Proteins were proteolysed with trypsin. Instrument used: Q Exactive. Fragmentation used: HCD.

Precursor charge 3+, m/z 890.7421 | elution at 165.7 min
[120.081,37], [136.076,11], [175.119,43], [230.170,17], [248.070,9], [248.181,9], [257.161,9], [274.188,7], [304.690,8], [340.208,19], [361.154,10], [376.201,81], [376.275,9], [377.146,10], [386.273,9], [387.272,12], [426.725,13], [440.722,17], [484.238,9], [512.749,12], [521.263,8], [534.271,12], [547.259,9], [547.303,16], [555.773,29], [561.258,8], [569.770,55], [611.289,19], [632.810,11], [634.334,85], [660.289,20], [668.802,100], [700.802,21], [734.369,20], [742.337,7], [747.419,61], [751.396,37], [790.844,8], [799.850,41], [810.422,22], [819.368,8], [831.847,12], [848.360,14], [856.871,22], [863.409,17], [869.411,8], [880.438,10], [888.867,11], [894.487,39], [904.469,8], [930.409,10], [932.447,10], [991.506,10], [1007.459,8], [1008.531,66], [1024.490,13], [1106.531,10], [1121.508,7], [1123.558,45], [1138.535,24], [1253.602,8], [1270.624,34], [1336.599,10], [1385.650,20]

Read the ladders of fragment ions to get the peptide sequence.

Converting the precursor at m/z 890.7421 (3+) to neutral mass gives 2669.204 Da.

The y series is read from the C-terminus and starts from water plus a proton (19.018):
y1 175.119: +156.101 = R
y2 274.188: +99.069 = V
y3 387.272: +113.084 = L/I
y4 547.303: +160.031 = C(+57.02)
y5 634.334: +87.031 = S
y6 747.419: +113.085 = L/I
y7 894.487: +147.068 = F
y8 1008.531: +114.044 = N
y9 1123.558: +115.027 = D
y10 1270.624: +147.066 = F
y11 1385.650: +115.026 = D
Mass difference, last y ion to MH+: 1284.56 = unidentified residues

The b series goes from the N-terminus, and its starting value is a proton (1.007):
b1 386.273: +385.266 = R with the terminal +229.16
b ion 751.396: +365.123 = unidentified residues
b ion 880.438: +129.042 = E
b ion 1024.490: +144.052 = possibly G + S
b ion 1138.535: +114.045 = N

Joining the ladders at b 1138.535 and y 1385.650: 147.03 = M(+15.99)

Result: [TMT6plex]-R[365.123 Da]E[144.052 Da]NM[Oxidation]DFDNFLSC[Carbamidomethyl]LVR, incomplete where a mass is shown. L stands for leucine or isoleucine, which have the same mass.

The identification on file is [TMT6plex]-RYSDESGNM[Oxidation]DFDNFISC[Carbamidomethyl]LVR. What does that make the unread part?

365.123: YSD, 365.122 by calculation
144.052: SG, 144.053 by calculation
The whole peptide comes to 2669.205 Da, against 2669.204 measured.

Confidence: near certain
Explained peaks:
634.334: y5
376.201: b4^2
1008.531: y8
747.419: y6
569.770: b8^2
1123.558: y9
175.119: y1
894.487: y7
120.081: Imm-F
751.396: b4
1270.624: y10
1138.535: b8
700.802: b10^2
734.369: b4-NH3
1385.650: y11
440.722: b5^2
863.409: b5-NH3
230.170: tag ion
547.303: y4
1024.490: b7
387.272: y3
512.749: b7^2
831.847: b12^2
136.076: Imm-Y
888.867: b13^2
880.438: b5
361.154: int. ISC[Carbamidomethyl]
1106.531: y9-NH3
377.146: int. FDN
1336.599: b10-CH4SO
991.506: y8-NH3
484.238: b6^2
386.273: b1
248.070: int. SC[Carbamidomethyl]
257.161: y2-NH3
561.258: b8-NH3^2
1253.602: y10-NH3
1007.459: b7-NH3
869.411: precursor-CH4SO^3
274.188: y2
1121.508: b8-NH3